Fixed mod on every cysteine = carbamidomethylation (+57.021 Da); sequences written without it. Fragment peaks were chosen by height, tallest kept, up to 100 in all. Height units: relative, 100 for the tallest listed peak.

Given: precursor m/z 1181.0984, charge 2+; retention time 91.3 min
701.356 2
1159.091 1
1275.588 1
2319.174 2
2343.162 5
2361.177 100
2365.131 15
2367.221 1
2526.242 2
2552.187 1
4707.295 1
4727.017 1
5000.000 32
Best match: EAYLNEITFHAPCDVIDLLK (prob. 0.60)
Measured neutral mass: 2360.182 Da
Peak annotations:
2361.18  p+

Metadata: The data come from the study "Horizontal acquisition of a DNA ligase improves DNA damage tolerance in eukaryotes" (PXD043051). Source organism: Adineta vaga. Sample details: material: whole animal soluble protein extract. Cleaved with trypsin. Spectra from timsTOF Pro.